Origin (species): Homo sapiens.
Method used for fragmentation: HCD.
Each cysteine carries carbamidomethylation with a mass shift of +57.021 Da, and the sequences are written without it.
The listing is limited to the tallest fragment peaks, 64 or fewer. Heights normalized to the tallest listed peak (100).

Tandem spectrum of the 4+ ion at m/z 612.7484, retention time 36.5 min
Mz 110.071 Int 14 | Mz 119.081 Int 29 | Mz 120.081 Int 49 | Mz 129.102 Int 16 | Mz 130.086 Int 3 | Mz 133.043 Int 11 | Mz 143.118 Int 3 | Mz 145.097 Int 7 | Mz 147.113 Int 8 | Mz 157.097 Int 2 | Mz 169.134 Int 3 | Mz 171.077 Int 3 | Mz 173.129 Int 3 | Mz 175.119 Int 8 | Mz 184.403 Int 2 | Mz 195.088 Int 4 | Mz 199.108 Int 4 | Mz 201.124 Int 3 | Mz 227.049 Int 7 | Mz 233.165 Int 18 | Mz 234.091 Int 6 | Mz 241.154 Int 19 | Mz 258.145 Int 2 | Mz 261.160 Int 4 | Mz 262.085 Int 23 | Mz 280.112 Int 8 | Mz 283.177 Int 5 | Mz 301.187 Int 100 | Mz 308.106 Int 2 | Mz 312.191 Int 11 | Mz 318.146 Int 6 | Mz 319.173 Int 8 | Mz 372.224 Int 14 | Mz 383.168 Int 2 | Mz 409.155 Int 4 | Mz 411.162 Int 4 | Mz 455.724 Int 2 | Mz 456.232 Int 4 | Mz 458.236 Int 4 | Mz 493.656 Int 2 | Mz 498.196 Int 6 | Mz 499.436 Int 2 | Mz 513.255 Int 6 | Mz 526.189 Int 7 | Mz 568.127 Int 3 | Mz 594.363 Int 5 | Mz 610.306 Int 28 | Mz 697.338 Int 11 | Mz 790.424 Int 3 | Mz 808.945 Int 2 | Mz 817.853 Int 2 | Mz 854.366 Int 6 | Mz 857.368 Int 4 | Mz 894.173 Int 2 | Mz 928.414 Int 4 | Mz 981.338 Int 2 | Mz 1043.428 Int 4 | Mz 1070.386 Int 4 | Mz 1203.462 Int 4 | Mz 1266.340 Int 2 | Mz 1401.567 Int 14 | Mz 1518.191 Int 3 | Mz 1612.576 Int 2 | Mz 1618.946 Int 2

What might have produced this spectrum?
TCFLDTDGHPTCDACSPGHSGR
How sure: 0.99

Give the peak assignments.
175.119: y1
319.173: y3
456.232: y4
513.255: y5
610.306: y6
697.338: y7
857.368: y8
928.414: y9
1043.428: y10
1203.462: y11
1401.567: y13
262.085: b2
409.155: b3
234.091: a2
411.162: internal TDGH
110.071: imm. H
120.081: imm. F
133.043: imm. C(cam)